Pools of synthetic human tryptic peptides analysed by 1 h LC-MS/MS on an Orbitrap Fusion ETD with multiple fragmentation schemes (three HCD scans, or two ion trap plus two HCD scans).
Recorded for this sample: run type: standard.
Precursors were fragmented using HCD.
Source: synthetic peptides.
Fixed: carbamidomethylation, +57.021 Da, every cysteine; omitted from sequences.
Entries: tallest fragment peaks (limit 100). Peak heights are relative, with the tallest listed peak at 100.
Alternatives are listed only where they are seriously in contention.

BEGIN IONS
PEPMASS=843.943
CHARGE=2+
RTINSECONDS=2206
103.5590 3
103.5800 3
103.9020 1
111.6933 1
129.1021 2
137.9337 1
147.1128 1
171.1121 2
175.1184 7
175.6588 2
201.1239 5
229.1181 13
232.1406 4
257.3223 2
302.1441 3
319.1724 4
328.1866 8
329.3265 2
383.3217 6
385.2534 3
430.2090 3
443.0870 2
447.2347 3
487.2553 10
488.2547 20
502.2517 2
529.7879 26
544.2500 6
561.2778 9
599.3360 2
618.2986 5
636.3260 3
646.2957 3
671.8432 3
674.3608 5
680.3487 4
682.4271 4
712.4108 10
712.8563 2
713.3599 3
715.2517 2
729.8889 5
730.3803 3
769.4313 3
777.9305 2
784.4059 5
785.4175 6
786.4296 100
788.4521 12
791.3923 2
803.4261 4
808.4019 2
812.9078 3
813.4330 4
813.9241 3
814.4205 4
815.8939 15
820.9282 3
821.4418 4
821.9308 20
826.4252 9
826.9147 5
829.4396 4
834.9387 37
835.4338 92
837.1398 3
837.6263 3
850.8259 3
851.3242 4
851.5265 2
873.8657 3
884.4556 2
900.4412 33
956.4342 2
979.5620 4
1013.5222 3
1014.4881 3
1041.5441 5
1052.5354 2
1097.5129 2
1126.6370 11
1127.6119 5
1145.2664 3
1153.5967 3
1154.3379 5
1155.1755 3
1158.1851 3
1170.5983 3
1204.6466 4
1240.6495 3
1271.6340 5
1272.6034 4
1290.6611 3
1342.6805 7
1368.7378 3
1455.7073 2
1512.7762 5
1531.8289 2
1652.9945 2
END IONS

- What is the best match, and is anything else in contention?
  {"DLVATERDLINQSGR": "99%"}

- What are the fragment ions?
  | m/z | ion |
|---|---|
| 786.43 | y(14)++ |
| 835.43 | prec-NH3++ |
| 834.94 | prec-H2O++ |
| 900.44 | b(8) |
| 529.79 | y(9)++ |
| 229.12 | b(2) |
| 561.28 | y(5) |
| 328.19 | b(3) |
| 1342.68 | y(12)-NH3 |
| 175.12 | y(1) |
| 785.42 | b(7) |
| 544.25 | y(5)-NH3 |
| 1271.63 | y(11)-NH3 |
| 201.12 | a(2) |
| 1512.78 | b(14) |
| 674.36 | y(6) |
| 729.89 | y(13)++ |
| 1041.54 | y(9)-NH3 |
| 319.17 | y(3) |
| 680.35 | y(12)++ |
| 232.14 | y(2) |
| 1240.65 | b(11) |
| 1170.60 | y(10)-NH3 |
| 1368.74 | b(12) |
| 430.21 | y(4)-NH3 |
| 671.84 | y(12)-NH3++ |
| 1013.52 | b(9) |
| 302.14 | y(3)-NH3 |
| 769.43 | y(7)-H2O |
| 636.33 | y(11)-NH3++ |
| 447.23 | y(4) |
| 884.46 | y(8)-H2O |
| 777.93 | y(14)-NH3++ |
| 171.11 | internal VA |